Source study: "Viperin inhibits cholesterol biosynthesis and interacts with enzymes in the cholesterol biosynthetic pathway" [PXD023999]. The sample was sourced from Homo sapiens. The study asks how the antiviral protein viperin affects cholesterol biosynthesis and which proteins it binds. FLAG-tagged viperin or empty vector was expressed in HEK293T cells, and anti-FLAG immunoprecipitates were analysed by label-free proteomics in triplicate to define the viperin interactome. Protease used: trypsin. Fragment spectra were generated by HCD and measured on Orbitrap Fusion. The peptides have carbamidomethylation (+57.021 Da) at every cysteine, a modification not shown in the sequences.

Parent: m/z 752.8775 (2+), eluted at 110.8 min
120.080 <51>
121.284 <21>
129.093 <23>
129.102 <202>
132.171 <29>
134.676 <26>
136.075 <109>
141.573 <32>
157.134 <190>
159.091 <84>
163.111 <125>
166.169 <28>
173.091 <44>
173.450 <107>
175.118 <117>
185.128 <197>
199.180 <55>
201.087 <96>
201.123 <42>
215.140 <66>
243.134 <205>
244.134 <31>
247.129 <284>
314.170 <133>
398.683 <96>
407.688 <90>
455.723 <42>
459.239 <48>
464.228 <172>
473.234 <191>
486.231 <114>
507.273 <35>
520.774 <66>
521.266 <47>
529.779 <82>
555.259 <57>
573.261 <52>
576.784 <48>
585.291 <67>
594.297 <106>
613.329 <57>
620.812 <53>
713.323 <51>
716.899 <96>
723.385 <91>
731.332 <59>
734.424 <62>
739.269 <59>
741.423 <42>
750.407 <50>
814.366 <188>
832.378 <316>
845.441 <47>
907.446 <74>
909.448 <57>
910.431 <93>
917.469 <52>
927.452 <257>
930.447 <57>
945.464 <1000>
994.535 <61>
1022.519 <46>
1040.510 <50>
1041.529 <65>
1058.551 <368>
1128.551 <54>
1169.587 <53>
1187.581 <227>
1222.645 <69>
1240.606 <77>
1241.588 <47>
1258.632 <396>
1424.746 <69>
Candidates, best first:
1. KDGNASGTTLLEALD (0.99)
Formula: C62H105N17O26; Error: -0.8 ppm; Cleavages seen: 9 of 14; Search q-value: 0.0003; Specificity: one end was not made by the enzyme; Order not fixed by the main ion series: K1-D2, G3-A5, G7-T8, L14-D15
Assigned peaks: 157.134: AL-CO internal | 173.091: EA-CO internal | 185.128: AL internal | 201.087: EA internal | 215.140: TL internal | 243.134: LE internal | 244.134: b2 | 247.129: y2 | 314.170: LEA internal | 407.688: b9-H2O 2+ | 464.228: b10-H2O 2+ | 473.234: b10 2+ | 486.231: b5 | 520.774: b11-H2O 2+ | 521.266: b11-NH3 2+ | 529.779: b11 2+ | 555.259: b6-H2O | 573.261: b6 | 585.291: b12-H2O 2+ | 594.297: b12 2+ | 620.812: b13-H2O 2+ | 713.323: b8-H2O | 731.332: b8 | 814.366: b9-H2O | 832.378: b9 | 917.469: a10 | 927.452: b10-H2O | 945.464: b10 | 1041.529: b11-NH3 | 1058.551: b11 | 1169.587: b12-H2O | 1187.581: b12 | 1240.606: b13-H2O | 1241.588: b13-NH3 | 1258.632: b13